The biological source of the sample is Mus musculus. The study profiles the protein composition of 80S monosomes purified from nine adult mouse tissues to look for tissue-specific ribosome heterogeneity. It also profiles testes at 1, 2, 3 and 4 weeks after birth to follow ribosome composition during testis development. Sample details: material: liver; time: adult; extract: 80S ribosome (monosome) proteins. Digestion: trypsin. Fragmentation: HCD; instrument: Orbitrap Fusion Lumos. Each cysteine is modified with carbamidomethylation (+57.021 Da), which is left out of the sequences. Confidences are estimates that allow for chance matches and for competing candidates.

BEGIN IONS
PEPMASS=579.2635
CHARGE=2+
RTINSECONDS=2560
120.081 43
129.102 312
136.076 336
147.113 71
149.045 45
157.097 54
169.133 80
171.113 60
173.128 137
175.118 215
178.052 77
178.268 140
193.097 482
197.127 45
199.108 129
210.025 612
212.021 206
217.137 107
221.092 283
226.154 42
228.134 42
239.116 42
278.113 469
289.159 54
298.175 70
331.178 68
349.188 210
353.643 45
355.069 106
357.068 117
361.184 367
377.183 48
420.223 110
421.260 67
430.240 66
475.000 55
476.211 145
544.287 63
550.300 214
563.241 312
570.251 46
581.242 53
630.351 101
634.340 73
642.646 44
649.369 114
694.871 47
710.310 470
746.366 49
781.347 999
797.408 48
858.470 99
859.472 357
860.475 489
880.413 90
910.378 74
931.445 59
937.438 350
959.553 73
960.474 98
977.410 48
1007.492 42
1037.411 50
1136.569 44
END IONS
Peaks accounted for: 175.118 = y1 +R, 361.184 = y3 +GE, 476.211 = y4 +N[+0.9840], 563.241 = y5 +S, 710.310 = y6 +F, 781.347 = y7 +A, 880.413 = y8 +V, 937.438 = y9 +G, 221.092 = b2 +GY, 278.113 = b3 +G, 377.183 = b4 +V, 193.097 = a2, 349.188 = a4, 570.251 = prec-H2O^2+, 129.102 = internal GV-CO, 157.097 = internal GV, 171.113 = internal VA, 228.134 = internal GVA, 120.081 = imm. F, 136.076 = imm. Y
Likeliest peptide: GYGVAFSN[+0.9840]GER (0.99)
PTMs: deamidation on N8; Elemental formula: C50H72N14O18; Theoretical neutral mass: 1156.5149 Da; Explained intensity: 53%; Bonds covered: 8 of 10; From protein: Cytochrome P450 2A12 (Cyp2a12, P56593); Residues: 112-122; Organism: Mus musculus; Order taken from the database: G1-Y2, G9-E10